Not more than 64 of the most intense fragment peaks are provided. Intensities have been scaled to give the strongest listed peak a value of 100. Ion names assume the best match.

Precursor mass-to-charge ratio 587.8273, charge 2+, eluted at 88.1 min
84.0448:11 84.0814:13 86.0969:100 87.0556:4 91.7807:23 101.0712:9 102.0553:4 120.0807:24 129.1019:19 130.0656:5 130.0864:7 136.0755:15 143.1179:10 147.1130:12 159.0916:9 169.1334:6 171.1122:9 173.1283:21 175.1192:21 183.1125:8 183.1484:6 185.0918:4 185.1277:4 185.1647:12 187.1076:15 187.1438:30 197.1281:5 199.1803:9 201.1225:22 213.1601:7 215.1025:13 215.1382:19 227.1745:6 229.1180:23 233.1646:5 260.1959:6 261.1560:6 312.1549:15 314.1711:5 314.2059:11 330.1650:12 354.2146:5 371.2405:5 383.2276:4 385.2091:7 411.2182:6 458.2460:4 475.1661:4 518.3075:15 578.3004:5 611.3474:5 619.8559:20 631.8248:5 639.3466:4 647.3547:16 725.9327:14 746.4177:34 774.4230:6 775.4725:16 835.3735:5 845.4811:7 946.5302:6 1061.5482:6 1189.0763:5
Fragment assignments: y1 at 175.12, y3 at 371.24, y4 at 518.31, y5 at 647.35, y6 at 746.42, y7 at 845.48, y8 at 946.53, y9 at 1061.55, b2 at 229.12, b3 at 330.17, y3-NH3 at 354.21, b3-H2O at 312.15, b4-H2O at 411.22, b6-H2O at 639.35, a2 at 201.12, internal-PV-CO at 169.13, internal-PV at 197.13, imm E-H2O at 84.04, imm L/I at 86.10, imm E at 102.06, imm F at 120.08
Shortlist:
- LDTVVEFPVR, 99%
Modifications: none
Error: +0.6 ppm
Explained intensity: 45%
Backbone bonds with an ion: 8 of 9

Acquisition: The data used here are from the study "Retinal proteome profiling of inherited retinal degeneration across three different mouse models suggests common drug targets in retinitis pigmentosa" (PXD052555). Source organism: Mus musculus. Sample conditions: material: retina; genotype: wild type; health: healthy; time: postnatal day 38; setting: dark rearing to postnatal day 28, then cyclic light rearing for 9 days; sex: female. Protease used: trypsin. The peptide ions were fragmented by HCD; the mass spectrometer was Q Exactive.